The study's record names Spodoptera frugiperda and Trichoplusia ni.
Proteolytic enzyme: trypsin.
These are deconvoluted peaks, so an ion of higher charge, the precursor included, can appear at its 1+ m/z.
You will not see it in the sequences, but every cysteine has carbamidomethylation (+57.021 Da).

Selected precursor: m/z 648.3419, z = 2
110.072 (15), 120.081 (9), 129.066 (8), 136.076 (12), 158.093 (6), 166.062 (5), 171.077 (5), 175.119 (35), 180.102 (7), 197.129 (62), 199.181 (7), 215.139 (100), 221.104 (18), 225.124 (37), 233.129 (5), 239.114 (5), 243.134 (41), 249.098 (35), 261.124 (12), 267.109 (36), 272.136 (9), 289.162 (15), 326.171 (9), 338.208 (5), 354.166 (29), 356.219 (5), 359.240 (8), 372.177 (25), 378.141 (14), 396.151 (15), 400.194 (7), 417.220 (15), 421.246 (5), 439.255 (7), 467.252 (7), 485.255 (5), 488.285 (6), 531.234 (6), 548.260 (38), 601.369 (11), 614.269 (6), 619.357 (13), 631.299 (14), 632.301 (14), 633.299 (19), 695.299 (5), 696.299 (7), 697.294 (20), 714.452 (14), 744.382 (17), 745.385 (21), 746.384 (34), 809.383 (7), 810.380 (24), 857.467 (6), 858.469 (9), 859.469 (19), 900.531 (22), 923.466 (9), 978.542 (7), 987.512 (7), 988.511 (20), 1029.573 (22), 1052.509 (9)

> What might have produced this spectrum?
EHEWLIEAIR [99%]

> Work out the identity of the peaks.
175.119 is y1 +R, 359.240 is y3 +AI, 488.285 is y4 +E, 601.369 is y5 +I, 714.452 is y6 +L, 900.531 is y7 +W, 1029.573 is y8 +E, 267.109 is b2 +EH, 396.151 is b3 +E, 158.093 is y1-NH3, 249.098 is b2-H2O, 378.141 is b3-H2O, 239.114 is a2, 338.208 is internal LIE-H2O, 356.219 is internal LIE, 110.072 is imm(H)

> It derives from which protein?
Uncharacterized protein LOC118264341 (LOC118264341, A0A9R0E8C0, Spodoptera frugiperda), residues 358 to 367 (other genes whose proteins hold it: 1).

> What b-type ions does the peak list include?
b2 and b3.

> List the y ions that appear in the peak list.
y1, y3, y4, y5, y6, y7 and y8.

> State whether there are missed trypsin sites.
Zero missed sites.